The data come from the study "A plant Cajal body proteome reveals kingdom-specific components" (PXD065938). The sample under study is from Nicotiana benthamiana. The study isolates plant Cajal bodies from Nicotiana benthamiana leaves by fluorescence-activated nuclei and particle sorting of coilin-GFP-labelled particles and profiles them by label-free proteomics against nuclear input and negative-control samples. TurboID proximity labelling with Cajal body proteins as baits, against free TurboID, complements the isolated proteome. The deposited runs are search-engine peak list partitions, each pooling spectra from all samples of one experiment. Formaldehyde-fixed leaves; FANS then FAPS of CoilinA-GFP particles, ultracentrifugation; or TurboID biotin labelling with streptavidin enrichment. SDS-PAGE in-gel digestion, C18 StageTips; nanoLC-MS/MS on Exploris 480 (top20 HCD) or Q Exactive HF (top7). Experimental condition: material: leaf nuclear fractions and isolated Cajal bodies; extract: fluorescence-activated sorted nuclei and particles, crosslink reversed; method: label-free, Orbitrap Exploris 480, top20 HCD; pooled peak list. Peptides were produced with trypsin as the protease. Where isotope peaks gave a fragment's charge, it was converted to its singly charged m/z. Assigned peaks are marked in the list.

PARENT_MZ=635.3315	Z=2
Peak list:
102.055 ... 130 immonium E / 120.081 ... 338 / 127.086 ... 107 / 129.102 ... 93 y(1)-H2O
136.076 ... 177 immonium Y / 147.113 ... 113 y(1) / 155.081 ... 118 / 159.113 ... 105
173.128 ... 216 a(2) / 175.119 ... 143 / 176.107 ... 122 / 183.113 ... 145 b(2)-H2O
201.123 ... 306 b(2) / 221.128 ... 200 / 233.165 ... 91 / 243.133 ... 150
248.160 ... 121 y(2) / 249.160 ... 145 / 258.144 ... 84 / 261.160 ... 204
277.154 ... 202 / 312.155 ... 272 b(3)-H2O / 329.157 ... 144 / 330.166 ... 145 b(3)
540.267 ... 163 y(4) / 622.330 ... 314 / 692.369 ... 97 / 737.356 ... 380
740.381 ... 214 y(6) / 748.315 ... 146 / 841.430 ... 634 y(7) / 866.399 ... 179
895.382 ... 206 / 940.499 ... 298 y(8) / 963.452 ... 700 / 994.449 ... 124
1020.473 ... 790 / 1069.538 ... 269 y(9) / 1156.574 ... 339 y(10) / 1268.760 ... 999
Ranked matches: {"LSEVTSLYETK": "99%"}
Modified residues: none
Elemental formula: C56H92N12O21
Mass error: -1.2 ppm
Intensity explained: 37%
Cleavages seen: 8 of 10